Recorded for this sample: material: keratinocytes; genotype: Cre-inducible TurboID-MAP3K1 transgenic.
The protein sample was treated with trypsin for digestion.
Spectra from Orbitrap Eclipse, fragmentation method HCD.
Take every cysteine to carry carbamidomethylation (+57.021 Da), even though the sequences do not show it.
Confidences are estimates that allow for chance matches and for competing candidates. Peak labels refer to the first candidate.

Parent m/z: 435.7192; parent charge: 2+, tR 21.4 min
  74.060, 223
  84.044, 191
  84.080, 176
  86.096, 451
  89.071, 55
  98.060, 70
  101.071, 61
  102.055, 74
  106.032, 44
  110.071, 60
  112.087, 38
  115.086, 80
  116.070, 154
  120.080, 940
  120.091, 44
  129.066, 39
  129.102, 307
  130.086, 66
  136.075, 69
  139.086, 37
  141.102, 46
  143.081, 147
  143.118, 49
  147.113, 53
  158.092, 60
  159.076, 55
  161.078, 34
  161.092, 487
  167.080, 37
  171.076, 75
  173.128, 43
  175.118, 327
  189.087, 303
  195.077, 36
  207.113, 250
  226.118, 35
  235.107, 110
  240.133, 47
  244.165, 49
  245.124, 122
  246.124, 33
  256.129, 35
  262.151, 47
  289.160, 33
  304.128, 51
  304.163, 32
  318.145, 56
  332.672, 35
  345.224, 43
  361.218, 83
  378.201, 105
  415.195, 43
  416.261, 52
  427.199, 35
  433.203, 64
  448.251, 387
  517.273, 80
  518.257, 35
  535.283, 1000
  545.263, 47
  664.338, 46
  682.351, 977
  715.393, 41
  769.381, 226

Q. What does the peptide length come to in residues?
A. The peptide is 8 residues long.

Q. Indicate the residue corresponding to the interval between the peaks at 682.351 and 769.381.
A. A difference of 87.030 is observed; it matches serine (S), residue mass 87.032.

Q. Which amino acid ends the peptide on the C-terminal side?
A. Arginine, symbol R.

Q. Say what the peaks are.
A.
m/z 175.118: y1
m/z 262.151: y2
m/z 361.218: y3
m/z 448.251: y4
m/z 535.283: y5
m/z 682.351: y6
m/z 769.381: y7
m/z 189.087: b2
m/z 158.092: y1-NH3
m/z 245.124: y2-NH3
m/z 517.273: y5-H2O
m/z 518.257: y5-NH3
m/z 664.338: y6-H2O
m/z 332.672: y6-H2O(2+)
m/z 171.076: b2-H2O
m/z 318.145: b3-H2O
m/z 74.060: a1
m/z 161.092: a2
m/z 207.113: internal SF-CO
m/z 235.107: internal SF
m/z 112.087: imm. R-NH3
m/z 120.080: imm. F

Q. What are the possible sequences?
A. TSFSSVSR (99%)